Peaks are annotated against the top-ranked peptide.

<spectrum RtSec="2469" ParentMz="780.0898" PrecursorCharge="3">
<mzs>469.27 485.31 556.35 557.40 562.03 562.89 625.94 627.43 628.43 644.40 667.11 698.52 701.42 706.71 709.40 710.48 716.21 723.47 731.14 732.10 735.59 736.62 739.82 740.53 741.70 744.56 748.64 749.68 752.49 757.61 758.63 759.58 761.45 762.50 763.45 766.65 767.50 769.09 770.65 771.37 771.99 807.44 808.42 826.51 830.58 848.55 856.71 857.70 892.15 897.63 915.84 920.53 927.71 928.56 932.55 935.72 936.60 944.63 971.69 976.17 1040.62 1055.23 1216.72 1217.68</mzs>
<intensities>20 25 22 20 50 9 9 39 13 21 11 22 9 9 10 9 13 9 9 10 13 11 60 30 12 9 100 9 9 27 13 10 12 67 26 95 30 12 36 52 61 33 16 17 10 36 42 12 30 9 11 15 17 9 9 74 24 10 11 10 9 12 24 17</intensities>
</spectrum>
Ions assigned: 485.31 y5 | 556.35 y6 | 627.43 y7 | 698.52 y8 | 826.51 y9 | 897.63 y10 | 562.03 y12^2+ | 625.94 y13^2+ | 766.65 y16^2+ | 830.58 y17^2+ | 935.72 y19^2+ | 1055.23 y22^2+ | 469.27 b6 | 807.44 b9 | 1216.72 b13 | 856.71 b18^2+ | 892.15 b19^2+ | 927.71 b20^2+ | 976.17 b21^2+ | 628.43 y7 isotope | 808.42 b9 isotope | 1217.68 b13 isotope
Putative peptide: SAAPAAPLQPLAQPQAQAAAPAAAR
Estimated probability: 0.99
Other possibilities: n/a
Modifications: none | Theoretical neutral mass: 2337.2553 Da | Explained intensity: 41% | Bond coverage: 13 of 24 | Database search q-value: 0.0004 | Precursor neutral mass: 2337.248 Da

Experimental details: The specimen is from Chlamydomonas reinhardtii. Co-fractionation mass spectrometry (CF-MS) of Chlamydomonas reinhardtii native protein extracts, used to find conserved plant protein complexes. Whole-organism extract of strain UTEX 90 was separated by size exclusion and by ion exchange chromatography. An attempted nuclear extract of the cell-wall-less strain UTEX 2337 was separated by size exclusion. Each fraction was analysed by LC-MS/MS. The peptides result from digestion with trypsin. Ion dissociation was performed by CID. Expect fragment mass errors of up to 0.5 m/z.